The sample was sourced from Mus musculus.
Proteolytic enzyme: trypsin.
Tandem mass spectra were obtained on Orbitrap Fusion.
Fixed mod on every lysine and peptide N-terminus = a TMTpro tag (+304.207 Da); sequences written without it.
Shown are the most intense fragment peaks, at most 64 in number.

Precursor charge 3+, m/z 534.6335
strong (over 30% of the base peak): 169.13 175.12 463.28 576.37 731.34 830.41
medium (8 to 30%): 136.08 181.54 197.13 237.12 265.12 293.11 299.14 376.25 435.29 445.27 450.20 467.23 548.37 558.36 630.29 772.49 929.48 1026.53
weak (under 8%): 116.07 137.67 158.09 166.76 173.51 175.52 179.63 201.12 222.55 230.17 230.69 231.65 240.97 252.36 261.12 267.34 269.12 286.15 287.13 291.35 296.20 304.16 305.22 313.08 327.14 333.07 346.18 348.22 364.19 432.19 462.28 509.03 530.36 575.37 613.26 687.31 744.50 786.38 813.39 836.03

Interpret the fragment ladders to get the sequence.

Taking the precursor at m/z 534.6335 with its charge of 3+, we get a neutral mass of 1600.879 Da.

Beginning at water plus a proton (19.018), read the y ions from the C-terminus:
y1 175.12: +156.10 = R
y2 304.16: +129.04 = E
y3 467.23: +163.07 = Y
y4 630.29: +163.06 = Y
y5 731.34: +101.05 = T
y6 830.41: +99.07 = V
y7 929.48: +99.07 = V
y8 1026.53: +97.05 = P
Last y ion to whole peptide (MH+): 575.36 = an unassigned stretch

Beginning at a proton (1.007), read the b ions from the N-terminus:
b1 376.25: +375.24 = A with the terminal +304.21
b2 463.28: +87.03 = S
b3 576.37: +113.09 = L/I
b5 772.49: +196.12 = a gap that could be P + V

matched_peptide = ASIPVVTYYER; calculated_mass = 1600.879 Da. Note that the steps do not separate L from I.

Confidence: high, 99%
Fragment ions:
| m/z | ion |
|---|---|
| 175.12 | y1 |
| 304.16 | y2 |
| 467.23 | y3 |
| 630.29 | y4 |
| 731.34 | y5 |
| 830.41 | y6 |
| 929.48 | y7 |
| 1026.53 | y8 |
| 376.25 | b1 |
| 463.28 | b2 |
| 576.37 | b3 |
| 772.49 | b5 |
| 158.09 | y1-NH3 |
| 286.15 | y2-H2O |
| 287.13 | y2-NH3 |
| 450.20 | y3-NH3 |
| 613.26 | y4-NH3 |
| 445.27 | b2-H2O |
| 558.36 | b3-H2O |
| 435.29 | a2 |
| 548.37 | a3 |
| 744.50 | a5 |
| 169.13 | internal-PV-CO |
| 197.13 | internal-PV |
| 201.12 | internal-SI |
| 237.12 | internal-TY-CO |
| 265.12 | internal-TY |
| 293.11 | internal-YE |
| 296.20 | internal-PVV |
| 299.14 | internal-YY-CO |
| 327.14 | internal-YY |
| 346.18 | internal-VTY-H2O |
| 364.19 | internal-VTY |
| 136.08 | Y immonium |
| 305.22 | whole tag |